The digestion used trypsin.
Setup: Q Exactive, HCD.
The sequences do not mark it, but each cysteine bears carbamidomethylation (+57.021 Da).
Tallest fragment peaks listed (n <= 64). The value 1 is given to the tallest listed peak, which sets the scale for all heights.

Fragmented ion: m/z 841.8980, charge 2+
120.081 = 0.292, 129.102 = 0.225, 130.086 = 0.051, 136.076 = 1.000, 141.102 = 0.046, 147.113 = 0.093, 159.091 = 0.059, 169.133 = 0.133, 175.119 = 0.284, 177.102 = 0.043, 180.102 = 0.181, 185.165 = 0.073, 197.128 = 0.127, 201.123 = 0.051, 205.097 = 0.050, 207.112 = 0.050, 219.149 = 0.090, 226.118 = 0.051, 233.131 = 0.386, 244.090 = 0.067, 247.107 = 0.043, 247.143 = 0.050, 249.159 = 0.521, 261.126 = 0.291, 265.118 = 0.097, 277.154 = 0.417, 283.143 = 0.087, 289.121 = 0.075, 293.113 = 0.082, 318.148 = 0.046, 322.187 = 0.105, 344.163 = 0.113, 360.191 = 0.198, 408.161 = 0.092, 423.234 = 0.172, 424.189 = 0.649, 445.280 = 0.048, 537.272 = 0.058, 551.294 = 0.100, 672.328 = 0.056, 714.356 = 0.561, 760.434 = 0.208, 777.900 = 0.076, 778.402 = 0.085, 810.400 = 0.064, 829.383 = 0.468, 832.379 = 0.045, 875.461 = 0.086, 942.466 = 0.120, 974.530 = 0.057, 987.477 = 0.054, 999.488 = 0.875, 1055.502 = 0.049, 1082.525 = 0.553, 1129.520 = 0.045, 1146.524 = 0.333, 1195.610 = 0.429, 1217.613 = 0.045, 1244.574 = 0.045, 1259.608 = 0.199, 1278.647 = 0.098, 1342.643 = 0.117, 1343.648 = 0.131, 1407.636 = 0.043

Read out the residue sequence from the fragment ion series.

The precursor ion at m/z 841.8980 carries charge 2+, so its neutral mass is 1681.781 Da.

Reading from the C-terminal end, the y series starts at water plus a proton (19.018):
y1 175.119: +156.101 = R
y2 322.187: +147.068 = F
y3 423.234: +101.047 = T
y4 551.294: +128.060 = Q
y5 714.356: +163.062 = Y
y6 829.383: +115.027 = D
y7 942.466: +113.083 = L/I
y8 999.488: +57.022 = G
y9 1146.524: +147.036 = M(+15.99)
y10 1259.608: +113.084 = L/I
Last y ion to whole peptide (MH+): 423.18 = a stretch of undetermined residues

From the N-terminus, the b series, with one proton (1.007) as its origin:
b2 277.154: +276.147 = maybe L/I + Y; order not shown
b3 424.189: +147.035 = M(+15.99)
b4 537.272: +113.083 = L/I

Result: (276.147 Da)M[Oxidation]LM[Oxidation]GLDYQTFR, incomplete where a mass is shown. Each L may be isoleucine.

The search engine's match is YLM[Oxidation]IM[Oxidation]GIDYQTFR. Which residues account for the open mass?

276.147 Da is YL, whose residues add up to 276.147.
Calculated mass 1681.784 Da; observed 1681.781 Da.

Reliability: near certain, 99%
Annotated peaks: y1 (175.119), y2 (322.187), y3 (423.234), y4 (551.294), y5 (714.356), y6 (829.383), y7 (942.466), y8 (999.488), y9 (1146.524), y10 (1259.608), b2 (277.154), b3 (424.189), b4 (537.272), y9-CH4SO (1082.525), y10-CH4SO (1195.610), y11-CH4SO (1342.643), b3-CH4SO (360.191), a2 (249.159), internal LM[Oxidation]-CO (233.131), internal LM[Oxidation] (261.126), internal IM[Oxidation]G (318.148), internal M[Oxidation]IM[Oxidation] (408.161), imm F (120.081), imm Y (136.076), y11-CH4SO isotope (1343.648)